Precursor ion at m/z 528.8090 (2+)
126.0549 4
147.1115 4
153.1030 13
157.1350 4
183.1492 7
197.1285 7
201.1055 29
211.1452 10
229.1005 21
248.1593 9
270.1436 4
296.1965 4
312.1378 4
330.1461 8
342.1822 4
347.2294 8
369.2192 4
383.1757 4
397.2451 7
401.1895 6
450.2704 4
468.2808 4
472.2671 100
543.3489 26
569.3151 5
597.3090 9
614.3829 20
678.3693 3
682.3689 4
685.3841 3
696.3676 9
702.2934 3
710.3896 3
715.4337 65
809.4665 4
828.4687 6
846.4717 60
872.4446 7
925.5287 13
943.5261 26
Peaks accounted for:
147.1115 → y(1)+
248.1593 → y(2)+
347.2294 → y(3)+
543.3489 → y(5)+
614.3829 → y(6)+
715.4337 → y(7)+
846.4717 → y(8)+
943.5261 → y(9)+
472.2671 → y(9)++
211.1452 → b(2)+
342.1822 → b(3)+
710.3896 → b(7)+
809.4665 → b(8)+
828.4687 → y(8)-H2O+
925.5287 → y(9)-H2O+
183.1492 → a(2)+
197.1285 → internal PV
201.1055 → internal PM-CO
229.1005 → internal PM
270.1436 → internal TAP
296.1965 → internal PVV
312.1378 → internal PMT-H2O
330.1461 → internal PMT
397.2451 → internal PVVT
597.3090 → internal PMTAPV
Match: IPMTAPVVTK (near certain)
Modifications: none
Monoisotopic mass: 1055.6049 Da
Mass error: -1.4 ppm
Share of listed intensity explained: 86%
Cleavages seen: 8 of 9
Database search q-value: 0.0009
Source protein: Heme-binding-like protein At3g10130, chloroplastic (LOC101489984, A0A1S2YLN3)
Position in protein: 135-144
Taxon: Cicer arietinum

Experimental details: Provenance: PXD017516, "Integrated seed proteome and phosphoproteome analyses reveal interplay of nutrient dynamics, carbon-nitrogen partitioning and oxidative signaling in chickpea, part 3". Source species: Cicer arietinum. Sample details: material: seed; extract: TiO2 phosphopeptide enrichment. Protease for the digest: trypsin. Data acquired on TripleTOF 6600.